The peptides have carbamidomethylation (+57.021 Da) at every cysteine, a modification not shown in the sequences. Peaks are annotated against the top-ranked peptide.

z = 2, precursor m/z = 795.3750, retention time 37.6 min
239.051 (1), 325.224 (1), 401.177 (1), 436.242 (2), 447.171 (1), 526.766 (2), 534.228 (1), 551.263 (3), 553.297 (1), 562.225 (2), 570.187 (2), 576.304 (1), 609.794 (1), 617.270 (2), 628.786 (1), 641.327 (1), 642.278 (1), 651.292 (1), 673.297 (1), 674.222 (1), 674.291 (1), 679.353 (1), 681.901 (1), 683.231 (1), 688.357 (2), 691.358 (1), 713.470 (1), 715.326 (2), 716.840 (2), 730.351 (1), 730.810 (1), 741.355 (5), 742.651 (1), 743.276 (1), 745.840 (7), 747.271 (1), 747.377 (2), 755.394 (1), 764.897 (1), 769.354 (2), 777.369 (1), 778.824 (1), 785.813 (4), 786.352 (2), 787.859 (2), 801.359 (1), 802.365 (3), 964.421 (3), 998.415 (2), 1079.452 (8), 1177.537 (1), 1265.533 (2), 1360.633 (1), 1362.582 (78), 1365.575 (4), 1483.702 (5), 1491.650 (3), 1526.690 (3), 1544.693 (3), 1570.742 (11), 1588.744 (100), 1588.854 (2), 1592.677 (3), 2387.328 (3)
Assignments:
y11 1362.582
y9 1079.452
y12²⁺ 745.840
y5 551.263
y8 964.421
y4 436.242
internal-PWDY 562.225
y10 1265.533
y7 801.359
b3 325.224
y7²⁺ 401.177
Best match: VKPWDYSYDTTSK
Posterior probability: 0.99
Calculated monoisotopic mass: 1588.7409 Da
Error: -3.5 ppm
Precursor neutral mass: 1588.735 Da

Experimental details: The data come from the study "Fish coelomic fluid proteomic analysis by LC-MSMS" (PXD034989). The enzyme used for digestion was trypsin. The mass spectrometer used for acquisition was timsTOF Pro.